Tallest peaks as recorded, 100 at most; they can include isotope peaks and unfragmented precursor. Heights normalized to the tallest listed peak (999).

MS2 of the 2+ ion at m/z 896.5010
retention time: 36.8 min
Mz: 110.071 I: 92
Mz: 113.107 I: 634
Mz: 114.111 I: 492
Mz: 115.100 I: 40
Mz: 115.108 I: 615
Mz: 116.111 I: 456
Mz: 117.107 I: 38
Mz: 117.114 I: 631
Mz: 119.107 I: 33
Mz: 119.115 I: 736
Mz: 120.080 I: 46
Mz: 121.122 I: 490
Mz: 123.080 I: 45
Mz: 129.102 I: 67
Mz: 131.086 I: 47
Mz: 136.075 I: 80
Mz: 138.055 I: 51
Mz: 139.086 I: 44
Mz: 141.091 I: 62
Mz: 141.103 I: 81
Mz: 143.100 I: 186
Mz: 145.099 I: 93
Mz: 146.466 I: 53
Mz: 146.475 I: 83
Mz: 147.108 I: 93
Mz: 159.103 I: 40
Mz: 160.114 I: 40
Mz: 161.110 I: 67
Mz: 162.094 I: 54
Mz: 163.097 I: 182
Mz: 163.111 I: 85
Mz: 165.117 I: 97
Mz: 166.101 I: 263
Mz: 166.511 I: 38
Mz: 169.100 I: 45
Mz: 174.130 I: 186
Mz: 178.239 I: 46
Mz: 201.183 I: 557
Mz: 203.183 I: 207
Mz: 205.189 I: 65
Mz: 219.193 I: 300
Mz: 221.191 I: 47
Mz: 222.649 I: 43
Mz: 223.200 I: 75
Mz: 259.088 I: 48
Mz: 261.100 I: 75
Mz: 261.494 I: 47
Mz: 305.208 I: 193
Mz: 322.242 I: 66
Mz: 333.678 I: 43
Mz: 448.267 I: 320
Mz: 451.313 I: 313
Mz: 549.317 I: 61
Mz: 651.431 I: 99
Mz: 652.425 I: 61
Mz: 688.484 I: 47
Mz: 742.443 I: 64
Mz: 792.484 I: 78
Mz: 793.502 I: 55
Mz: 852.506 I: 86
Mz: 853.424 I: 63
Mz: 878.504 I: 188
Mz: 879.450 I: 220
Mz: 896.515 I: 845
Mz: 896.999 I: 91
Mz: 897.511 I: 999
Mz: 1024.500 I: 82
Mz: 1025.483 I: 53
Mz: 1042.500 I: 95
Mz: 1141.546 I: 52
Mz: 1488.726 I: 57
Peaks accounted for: y1 +K[iTRAQ8plex] at 451.313, y3 +SL at 651.431, b1 +[iTRAQ8plex]-E[Methyl] at 448.267, b2 +T at 549.317, b5 +ENS at 879.450, b6 +Y at 1042.500, b7 +V at 1141.546, b6-H2O at 1024.500, b6-NH3 at 1025.483, immonium Y at 136.075, tag reporter at 113.107, tag reporter at 114.111, tag reporter at 115.108, tag reporter at 116.111, tag reporter at 117.107, tag reporter at 117.114, tag reporter at 119.107, tag reporter at 119.115, tag reporter at 121.122
Assignment: [iTRAQ8plex]-E[Methyl]TENSYVSLK[iTRAQ8plex]
Chance of being right: 0.90
Modifications: an iTRAQ 8-plex tag on the N-terminus, methylation on E1 and an iTRAQ 8-plex tag on K10; Precursor error: -0.1 ppm; Intensity explained: 45%; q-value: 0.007; Source protein: Pentraxin family member (CRP, C4T8B4); Protein's organism: Bos taurus

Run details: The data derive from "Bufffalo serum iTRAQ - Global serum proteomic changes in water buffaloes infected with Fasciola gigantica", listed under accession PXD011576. The biological material was derived from Bos taurus. The study examines how infection with the liver fluke Fasciola gigantica changes the serum proteome of water buffaloes, in search of diagnostic biomarkers. Infected and mock-infected buffaloes were sampled at 3, 42 and 70 days post-infection, and pooled serum samples were compared by iTRAQ 8-plex labelling. Selected proteins were then validated by PRM. Recorded for this sample: material: serum; extract: abundant protein depletion (ProteoMiner), tryptic peptides. Enzyme used for proteolysis: trypsin. Fragmentation: HCD; instrument: LTQ Orbitrap.